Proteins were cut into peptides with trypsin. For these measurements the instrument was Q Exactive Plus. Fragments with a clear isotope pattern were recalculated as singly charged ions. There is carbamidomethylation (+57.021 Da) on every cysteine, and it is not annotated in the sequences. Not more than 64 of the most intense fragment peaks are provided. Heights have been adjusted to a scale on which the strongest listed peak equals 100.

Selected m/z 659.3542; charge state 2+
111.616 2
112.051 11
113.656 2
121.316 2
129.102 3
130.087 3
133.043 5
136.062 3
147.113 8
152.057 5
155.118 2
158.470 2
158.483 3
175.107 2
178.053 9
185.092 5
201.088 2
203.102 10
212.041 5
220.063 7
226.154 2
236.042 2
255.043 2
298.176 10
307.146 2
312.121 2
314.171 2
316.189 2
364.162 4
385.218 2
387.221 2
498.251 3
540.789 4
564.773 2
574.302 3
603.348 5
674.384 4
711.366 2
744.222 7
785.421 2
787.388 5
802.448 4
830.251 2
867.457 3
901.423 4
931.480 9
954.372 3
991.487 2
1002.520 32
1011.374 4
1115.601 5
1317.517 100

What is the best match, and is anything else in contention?
TTIAEQASLQQK [secure]

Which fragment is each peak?
ion	m/z
y1-H2O	129.102
y1-NH3	130.087
y1	147.113
a2	175.107
b2-H2O	185.092
b2	203.102
b3-H2O	298.176
internal-IAE	314.171
b3	316.189
y3-H2O	385.218
b4	387.221
b5-H2O	498.251
y5	603.348
y6	674.384
y7-NH3	785.421
y7	802.448
y8	931.480
y9	1002.520
y10	1115.601

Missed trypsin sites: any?
None.